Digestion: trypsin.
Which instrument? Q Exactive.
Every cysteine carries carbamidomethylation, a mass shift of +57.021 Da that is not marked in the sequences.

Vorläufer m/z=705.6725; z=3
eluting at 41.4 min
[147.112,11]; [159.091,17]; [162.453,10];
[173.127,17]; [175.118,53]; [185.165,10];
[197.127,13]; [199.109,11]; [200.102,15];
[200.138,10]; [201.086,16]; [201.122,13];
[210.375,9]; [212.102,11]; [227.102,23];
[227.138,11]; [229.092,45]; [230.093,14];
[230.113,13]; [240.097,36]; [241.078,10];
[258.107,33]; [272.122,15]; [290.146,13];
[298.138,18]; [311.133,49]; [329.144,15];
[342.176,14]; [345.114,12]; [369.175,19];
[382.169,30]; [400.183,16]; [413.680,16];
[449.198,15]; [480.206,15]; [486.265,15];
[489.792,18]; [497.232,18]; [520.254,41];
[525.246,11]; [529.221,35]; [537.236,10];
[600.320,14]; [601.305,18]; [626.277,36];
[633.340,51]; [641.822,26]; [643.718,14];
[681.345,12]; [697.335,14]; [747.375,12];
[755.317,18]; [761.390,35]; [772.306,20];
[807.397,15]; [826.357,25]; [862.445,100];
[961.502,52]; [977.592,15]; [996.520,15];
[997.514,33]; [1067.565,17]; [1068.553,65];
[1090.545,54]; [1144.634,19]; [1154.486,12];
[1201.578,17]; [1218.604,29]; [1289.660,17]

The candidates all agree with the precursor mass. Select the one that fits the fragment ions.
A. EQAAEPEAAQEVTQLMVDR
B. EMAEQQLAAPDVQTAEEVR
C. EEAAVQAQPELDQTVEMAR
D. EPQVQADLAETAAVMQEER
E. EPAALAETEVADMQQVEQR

Candidate A: EQAAEPEAAQEVTQLMVDR. Ion matches (b and y): 18 for A, 1 for B, 1 for C, 2 for D and 4 for E.

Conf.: 99%
Fragment matches: y1 (175.118), y2 (290.146), y4 (520.254), y5 (633.340), y6 (761.390), y7 (862.445), y8 (961.502), y9 (1090.545), y10 (1218.604), y11 (1289.660), b2 (258.107), b3 (329.144), b4 (400.183), b5 (529.221), b6 (626.277), b7 (755.317), b8 (826.357), b11 (1154.486), y10-NH3 (1201.578), y10-NH3²⁺ (601.305), b2-H2O (240.097), b2-NH3 (241.078), b3-H2O (311.133), b4-H2O (382.169), a2 (230.113), internal VT-CO (173.127), internal EP-CO (199.109), internal QA (200.102), internal AE (201.086), internal VT (201.122), internal EP (227.102), internal AAE (272.122), internal AEP (298.138), internal AAEP (369.175), internal PEAAQ (497.232)